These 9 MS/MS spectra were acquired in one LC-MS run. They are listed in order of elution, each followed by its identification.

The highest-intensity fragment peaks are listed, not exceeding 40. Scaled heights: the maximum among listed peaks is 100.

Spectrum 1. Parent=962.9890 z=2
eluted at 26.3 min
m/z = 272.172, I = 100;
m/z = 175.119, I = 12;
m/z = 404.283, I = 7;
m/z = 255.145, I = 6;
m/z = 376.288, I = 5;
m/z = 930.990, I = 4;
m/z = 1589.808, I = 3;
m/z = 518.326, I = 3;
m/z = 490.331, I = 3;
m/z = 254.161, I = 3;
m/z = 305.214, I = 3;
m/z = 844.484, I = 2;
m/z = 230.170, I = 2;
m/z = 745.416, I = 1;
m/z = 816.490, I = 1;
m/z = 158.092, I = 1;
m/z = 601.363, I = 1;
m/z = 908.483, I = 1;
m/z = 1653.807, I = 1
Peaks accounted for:
175.119: y1 +R
272.172: y2 +P
404.283: b1 +[TMTpro]-V
518.326: b2 +N
908.483: b6
1653.807: b14
158.092: y1-NH3
254.161: y2-H2O
255.145: y2-NH3
601.363: b3-CH4SO
745.416: b5-CH4SO
844.484: b6-CH4SO
1589.808: b14-CH4SO
376.288: a1
490.331: a2
930.990: precursor-CH4SO^2
305.214: intact tag
First choice: [TMTpro]-VNM[Oxidation]SGVSSSNGVVDPR (probable, 90%)
Calculated monoisotopic mass: 1923.9645 Da; Share of listed intensity explained: 98%

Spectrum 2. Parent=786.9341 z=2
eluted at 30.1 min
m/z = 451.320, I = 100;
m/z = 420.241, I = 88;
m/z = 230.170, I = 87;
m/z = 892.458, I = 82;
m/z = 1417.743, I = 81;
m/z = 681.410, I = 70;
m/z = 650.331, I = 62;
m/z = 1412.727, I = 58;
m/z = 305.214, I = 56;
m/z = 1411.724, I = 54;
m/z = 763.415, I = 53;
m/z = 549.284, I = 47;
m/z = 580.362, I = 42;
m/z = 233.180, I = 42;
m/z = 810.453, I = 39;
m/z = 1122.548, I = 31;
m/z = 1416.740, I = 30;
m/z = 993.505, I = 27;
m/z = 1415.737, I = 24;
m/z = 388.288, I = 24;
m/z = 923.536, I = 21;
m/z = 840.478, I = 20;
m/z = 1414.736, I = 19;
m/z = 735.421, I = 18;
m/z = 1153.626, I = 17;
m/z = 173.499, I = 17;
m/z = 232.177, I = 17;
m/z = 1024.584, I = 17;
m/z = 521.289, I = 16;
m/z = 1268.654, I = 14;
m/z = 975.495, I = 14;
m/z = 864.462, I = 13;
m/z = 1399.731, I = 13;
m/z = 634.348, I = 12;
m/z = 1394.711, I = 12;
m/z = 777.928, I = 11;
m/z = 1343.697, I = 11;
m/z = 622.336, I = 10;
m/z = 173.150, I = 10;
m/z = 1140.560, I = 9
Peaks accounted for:
451.320: y1 +K[TMTpro]
580.362: y2 +E
681.410: y3 +T
810.453: y4 +E
923.536: y5 +L
1024.584: y6 +T
1153.626: y7 +E
420.241: b1 +[TMTpro]-D
549.284: b2 +E
650.331: b3 +T
763.415: b4 +L
892.458: b5 +E
993.505: b6 +T
1122.548: b7 +E
975.495: b6-H2O
521.289: a2
622.336: a3
735.421: a4
864.462: a5
777.928: precursor-H2O^2
305.214: intact tag
First choice: [TMTpro]-DETLETEK[TMTpro] (secure, 99%)
Calculated monoisotopic mass: 1571.8540 Da; Share of listed intensity explained: 60%; Protein: Alpha-centractin (Actr1a, P85515); Protein's organism: Rattus norvegicus

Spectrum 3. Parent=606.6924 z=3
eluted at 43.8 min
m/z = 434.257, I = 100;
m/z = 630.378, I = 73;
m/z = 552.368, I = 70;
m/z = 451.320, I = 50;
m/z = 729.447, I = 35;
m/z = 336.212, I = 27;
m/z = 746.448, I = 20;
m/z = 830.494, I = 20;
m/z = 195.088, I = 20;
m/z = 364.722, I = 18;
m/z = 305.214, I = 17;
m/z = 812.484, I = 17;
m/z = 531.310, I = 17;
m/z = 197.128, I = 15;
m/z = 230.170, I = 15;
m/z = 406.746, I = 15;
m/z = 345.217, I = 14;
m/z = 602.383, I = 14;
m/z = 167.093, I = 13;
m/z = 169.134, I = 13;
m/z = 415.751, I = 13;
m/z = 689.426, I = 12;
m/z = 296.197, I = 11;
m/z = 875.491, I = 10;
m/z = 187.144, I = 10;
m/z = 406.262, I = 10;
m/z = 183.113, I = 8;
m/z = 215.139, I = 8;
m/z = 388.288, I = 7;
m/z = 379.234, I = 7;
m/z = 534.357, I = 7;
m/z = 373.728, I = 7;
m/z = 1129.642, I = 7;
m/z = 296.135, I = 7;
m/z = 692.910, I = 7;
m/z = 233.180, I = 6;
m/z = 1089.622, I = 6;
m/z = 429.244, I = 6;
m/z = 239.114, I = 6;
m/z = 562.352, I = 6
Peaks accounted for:
451.320: y1 +K[TMTpro]
552.368: y2 +T
689.426: y3 +H
345.217: y3^2
746.448: y4 +G
373.728: y4^2
875.491: y5 +E
1089.622: y7 +TL
692.910: y10^2 +PVV
434.257: b1 +[TMTpro]-E
531.310: b2 +P
630.378: b3 +V
729.447: b4 +V
830.494: b5 +T
1129.642: b8 +LEG
534.357: y2-H2O
336.212: y3-H2O^2
364.722: y4-H2O^2
429.244: y5-H2O^2
812.484: b5-H2O
406.262: a1
602.383: a3
167.093: internal GH-CO
169.134: internal PV-CO
187.144: internal TL-CO
195.088: internal GH
197.128: internal PV
215.139: internal TL
239.114: internal HT
296.135: internal GHT
296.197: internal PVV
305.214: intact tag
First choice: [TMTpro]-EPVVTLEGHTK[TMTpro] (secure, 99%)
Calculated monoisotopic mass: 1817.0544 Da; Share of listed intensity explained: 90%; Protein: Coronin-1A (Coro1a, Q91ZN1); Protein's organism: Rattus norvegicus

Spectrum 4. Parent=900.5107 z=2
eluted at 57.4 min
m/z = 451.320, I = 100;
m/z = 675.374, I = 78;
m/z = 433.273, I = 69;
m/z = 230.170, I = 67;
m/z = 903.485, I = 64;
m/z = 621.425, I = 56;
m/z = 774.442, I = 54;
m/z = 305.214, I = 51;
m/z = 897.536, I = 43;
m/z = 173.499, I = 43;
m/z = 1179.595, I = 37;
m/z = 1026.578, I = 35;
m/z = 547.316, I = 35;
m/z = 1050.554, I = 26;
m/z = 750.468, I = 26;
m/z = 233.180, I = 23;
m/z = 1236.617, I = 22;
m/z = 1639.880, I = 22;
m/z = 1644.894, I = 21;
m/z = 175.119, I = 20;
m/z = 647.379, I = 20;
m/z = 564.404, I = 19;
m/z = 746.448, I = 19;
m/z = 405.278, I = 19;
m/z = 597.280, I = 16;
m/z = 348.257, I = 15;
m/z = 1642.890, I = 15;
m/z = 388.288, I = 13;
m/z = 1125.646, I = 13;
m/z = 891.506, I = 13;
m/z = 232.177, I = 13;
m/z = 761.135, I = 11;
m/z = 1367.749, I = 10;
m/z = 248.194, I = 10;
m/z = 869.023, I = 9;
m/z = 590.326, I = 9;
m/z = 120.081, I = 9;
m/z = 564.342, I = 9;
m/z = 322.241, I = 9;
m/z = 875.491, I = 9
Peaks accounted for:
451.320: y1 +K[TMTpro]
564.404: y2 +L
621.425: y3 +G
750.468: y4 +E
897.536: y5 +F
1026.578: y6 +E
1125.646: y7 +V
1367.749: y9 +NQ
433.273: b1 +[TMTpro]-Q
547.316: b2 +N
675.374: b3 +Q
774.442: b4 +V
903.485: b5 +E
1050.554: b6 +F
1179.595: b7 +E
1236.617: b8 +G
405.278: a1
647.379: a3
746.448: a4
875.491: a5
891.506: precursor-H2O^2
120.081: imm(F)
305.214: intact tag
First choice: [TMTpro]-QNQVEFEGLK[TMTpro] (secure, 99%)
Calculated monoisotopic mass: 1799.0074 Da; Share of listed intensity explained: 72%; Protein: Bicaudal D homolog 2 (Drosophila) (Bicd2, Q496Z1); Protein's organism: Rattus norvegicus

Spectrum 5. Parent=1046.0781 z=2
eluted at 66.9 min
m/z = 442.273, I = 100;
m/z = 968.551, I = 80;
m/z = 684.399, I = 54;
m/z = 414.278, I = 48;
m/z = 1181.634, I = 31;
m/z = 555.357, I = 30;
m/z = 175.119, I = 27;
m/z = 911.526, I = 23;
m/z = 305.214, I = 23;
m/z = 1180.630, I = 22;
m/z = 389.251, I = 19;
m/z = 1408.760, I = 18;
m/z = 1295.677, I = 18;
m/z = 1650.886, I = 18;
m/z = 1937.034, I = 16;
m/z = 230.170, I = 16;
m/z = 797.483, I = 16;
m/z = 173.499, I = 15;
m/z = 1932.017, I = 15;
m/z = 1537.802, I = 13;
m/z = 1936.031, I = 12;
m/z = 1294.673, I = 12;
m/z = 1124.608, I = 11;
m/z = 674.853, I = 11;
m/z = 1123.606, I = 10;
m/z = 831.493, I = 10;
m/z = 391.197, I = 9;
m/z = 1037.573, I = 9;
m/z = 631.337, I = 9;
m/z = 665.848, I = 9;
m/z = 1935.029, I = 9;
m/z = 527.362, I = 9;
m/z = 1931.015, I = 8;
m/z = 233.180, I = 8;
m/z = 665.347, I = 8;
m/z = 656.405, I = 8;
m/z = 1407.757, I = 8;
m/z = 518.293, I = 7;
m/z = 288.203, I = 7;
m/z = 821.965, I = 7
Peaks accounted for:
175.119: y1 +R
288.203: y2 +L
389.251: y3 +T
518.293: y4 +E
831.493: y7 +SII
968.551: y8 +H
1180.630: y10 +PD
1294.673: y11 +N
1407.757: y12 +I
442.273: b1 +[TMTpro]-H
555.357: b2 +L
684.399: b3 +E
797.483: b4 +I
911.526: b5 +N
1123.606: b7 +PD
665.347: b9-H2O^2
414.278: a1
527.362: a2
656.405: a3
1037.573: precursor-NH3^2
305.214: intact tag
665.848: b9-H2O^2 iso1
1124.608: b7 iso1
1181.634: y10 iso1
1295.677: y11 iso1
First choice: [TMTpro]-HLEINPDHSIIETLR (secure, 99%)
Calculated monoisotopic mass: 2090.1445 Da; Share of listed intensity explained: 76%

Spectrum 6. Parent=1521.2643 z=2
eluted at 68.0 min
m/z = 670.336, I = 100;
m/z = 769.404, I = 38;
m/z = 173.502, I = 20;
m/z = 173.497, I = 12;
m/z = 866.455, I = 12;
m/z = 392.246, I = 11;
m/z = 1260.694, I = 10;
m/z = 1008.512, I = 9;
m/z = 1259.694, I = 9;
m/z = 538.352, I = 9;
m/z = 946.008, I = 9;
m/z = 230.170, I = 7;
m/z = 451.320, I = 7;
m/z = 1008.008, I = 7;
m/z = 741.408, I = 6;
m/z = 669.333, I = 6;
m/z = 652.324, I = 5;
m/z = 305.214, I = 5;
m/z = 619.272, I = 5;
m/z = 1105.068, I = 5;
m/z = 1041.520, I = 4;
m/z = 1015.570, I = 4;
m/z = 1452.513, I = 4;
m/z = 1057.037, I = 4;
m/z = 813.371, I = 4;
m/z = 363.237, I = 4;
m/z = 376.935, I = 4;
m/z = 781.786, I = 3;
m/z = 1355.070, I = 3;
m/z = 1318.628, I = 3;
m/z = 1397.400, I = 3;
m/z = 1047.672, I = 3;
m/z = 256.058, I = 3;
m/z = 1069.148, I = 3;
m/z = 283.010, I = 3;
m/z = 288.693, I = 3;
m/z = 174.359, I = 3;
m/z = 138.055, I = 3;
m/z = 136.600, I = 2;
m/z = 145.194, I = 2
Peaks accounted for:
451.320: y1 +K[TMTpro]
538.352: y2 +S
1015.570: y6
1259.694: y8 +PF
392.246: b1 +[TMTpro]-S
670.336: b3 +YD
769.404: b4 +V
866.455: b5 +P
652.324: b3-H2O
741.408: a4
305.214: intact tag
1260.694: y8 iso1
First choice: [TMTpro]-SYDVPPPPM[Oxidation]EPDHPFYSNISK[TMTpro] (probable, 90%)
Calculated monoisotopic mass: 3040.5138 Da; Share of listed intensity explained: 61%; Protein: Phosphoglycerate mutase 1 (Pgam1, P25113); Protein's organism: Rattus norvegicus

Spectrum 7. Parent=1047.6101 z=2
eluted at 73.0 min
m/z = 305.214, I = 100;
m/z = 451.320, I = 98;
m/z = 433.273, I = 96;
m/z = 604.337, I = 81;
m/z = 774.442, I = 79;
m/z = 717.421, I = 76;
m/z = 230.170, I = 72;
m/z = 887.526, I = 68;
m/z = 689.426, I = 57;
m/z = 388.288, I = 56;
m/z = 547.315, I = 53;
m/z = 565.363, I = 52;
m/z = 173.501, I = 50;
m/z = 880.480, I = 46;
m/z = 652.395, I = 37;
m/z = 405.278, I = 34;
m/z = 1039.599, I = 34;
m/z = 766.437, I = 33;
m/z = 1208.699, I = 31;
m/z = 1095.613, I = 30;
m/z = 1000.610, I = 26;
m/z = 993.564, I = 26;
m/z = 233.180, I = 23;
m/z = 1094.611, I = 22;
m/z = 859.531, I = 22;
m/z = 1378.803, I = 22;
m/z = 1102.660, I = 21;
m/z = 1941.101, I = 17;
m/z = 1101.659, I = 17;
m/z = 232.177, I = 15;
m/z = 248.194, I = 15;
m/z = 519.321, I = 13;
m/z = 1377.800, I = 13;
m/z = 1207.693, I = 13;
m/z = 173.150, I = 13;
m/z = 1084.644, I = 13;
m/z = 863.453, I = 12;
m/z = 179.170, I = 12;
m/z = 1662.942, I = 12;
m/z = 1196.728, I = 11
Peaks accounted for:
451.320: y1 +K[TMTpro]
565.363: y2 +N
652.395: y3 +S
766.437: y4 +N
880.480: y5 +N
993.564: y6 +L
1094.611: y7 +T
1207.693: y8 +L
1377.800: y10 +GI
433.273: b1 +[TMTpro]-Q
547.315: b2 +N
604.337: b3 +G
717.421: b4 +I
774.442: b5 +G
887.526: b6 +I
1000.610: b7 +L
1101.659: b8 +T
863.453: y5-NH3
1196.728: b9-H2O
405.278: a1
519.321: a2
689.426: a4
859.531: a6
305.214: intact tag
1095.613: y7 iso1
1102.660: b8 iso1
1378.803: y10 iso1
First choice: [TMTpro]-QNGIGILTLNNSNK[TMTpro] (secure, 99%)
Calculated monoisotopic mass: 2093.2090 Da; Share of listed intensity explained: 76%; Protein: Ethylmalonyl-CoA decarboxylase (Echdc1, Q6AYG5); Protein's organism: Rattus norvegicus

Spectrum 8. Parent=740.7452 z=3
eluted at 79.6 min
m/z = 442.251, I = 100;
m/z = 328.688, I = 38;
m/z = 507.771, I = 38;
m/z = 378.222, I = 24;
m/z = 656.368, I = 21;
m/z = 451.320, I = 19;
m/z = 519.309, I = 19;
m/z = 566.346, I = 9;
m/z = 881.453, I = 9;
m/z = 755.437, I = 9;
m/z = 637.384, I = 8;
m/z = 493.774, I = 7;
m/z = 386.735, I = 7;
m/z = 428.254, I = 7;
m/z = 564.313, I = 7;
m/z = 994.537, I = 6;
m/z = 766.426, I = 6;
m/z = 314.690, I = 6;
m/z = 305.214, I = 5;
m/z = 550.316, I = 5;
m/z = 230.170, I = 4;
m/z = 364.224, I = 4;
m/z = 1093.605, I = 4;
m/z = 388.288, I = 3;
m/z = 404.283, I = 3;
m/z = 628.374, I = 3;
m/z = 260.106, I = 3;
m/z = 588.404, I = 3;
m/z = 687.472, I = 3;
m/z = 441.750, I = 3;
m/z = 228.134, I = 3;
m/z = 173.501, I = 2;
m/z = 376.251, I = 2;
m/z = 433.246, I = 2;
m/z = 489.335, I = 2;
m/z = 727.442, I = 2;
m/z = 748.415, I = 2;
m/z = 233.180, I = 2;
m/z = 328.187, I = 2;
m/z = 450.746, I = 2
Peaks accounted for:
451.320: y1 +K[TMTpro]
566.346: y2 +D
637.384: y3 +A
766.426: y4 +E
881.453: y5 +D
994.537: y6 +L
1093.605: y7 +V
404.283: b1 +[TMTpro]-V
519.309: b2 +D
656.368: b3 +H
328.688: b3^2
755.437: b4 +V
378.222: b4^2
442.251: b5^2 +Q
507.771: b6^2 +M
564.313: b7^2 +I
748.415: y4-H2O
433.246: b5-H2O^2
628.374: a3
727.442: a4
228.134: internal VQ
260.106: internal QM
328.187: internal VLD
305.214: intact tag
First choice: [TMTpro]-VDHVQMIVLDEADK[TMTpro] (secure, 99%)
Calculated monoisotopic mass: 2219.2117 Da; Share of listed intensity explained: 85%; Protein: Probable ATP-dependent RNA helicase DDX6 (Ddx6, D3ZD73); Protein's organism: Rattus norvegicus

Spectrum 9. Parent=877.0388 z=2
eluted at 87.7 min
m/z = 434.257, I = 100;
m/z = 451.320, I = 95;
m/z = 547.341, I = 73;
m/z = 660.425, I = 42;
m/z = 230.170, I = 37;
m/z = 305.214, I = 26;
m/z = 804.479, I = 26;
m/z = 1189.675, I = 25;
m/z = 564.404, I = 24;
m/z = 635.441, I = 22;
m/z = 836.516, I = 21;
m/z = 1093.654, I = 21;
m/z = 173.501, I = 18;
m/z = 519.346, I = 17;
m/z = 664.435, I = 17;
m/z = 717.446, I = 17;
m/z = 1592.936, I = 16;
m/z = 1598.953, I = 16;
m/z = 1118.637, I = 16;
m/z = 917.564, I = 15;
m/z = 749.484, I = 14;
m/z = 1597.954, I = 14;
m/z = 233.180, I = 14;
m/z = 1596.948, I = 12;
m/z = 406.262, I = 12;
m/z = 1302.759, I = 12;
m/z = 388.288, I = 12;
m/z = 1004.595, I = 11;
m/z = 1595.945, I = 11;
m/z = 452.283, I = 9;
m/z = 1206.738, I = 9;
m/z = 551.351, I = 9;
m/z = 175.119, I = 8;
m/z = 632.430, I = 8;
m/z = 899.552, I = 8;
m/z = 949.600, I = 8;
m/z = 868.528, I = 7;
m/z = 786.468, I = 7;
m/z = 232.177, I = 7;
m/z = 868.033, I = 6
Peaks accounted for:
451.320: y1 +K[TMTpro]
564.404: y2 +I
635.441: y3 +A
749.484: y4 +N
836.516: y5 +S
949.600: y6 +L
1093.654: y8 +GS
1206.738: y9 +I
434.257: b1 +[TMTpro]-E
547.341: b2 +I
660.425: b3 +I
717.446: b4 +G
804.479: b5 +S
917.564: b6 +L
1004.595: b7 +S
1118.637: b8 +N
1189.675: b9 +A
1302.759: b10 +I
786.468: b5-H2O
899.552: b6-H2O
406.262: a1
519.346: a2
632.430: a3
868.033: precursor-H2O^2
868.528: precursor-NH3^2
305.214: intact tag
First choice: [TMTpro]-EIIGSLSNAIK[TMTpro] (secure, 99%)
Calculated monoisotopic mass: 1752.0642 Da; Share of listed intensity explained: 76%

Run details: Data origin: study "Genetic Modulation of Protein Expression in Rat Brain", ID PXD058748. Biological source: Rattus norvegicus. Conditions of this sample: material: whole brain. Digestion: trypsin. Note that the data were acquired on Orbitrap Fusion with HCD fragmentation.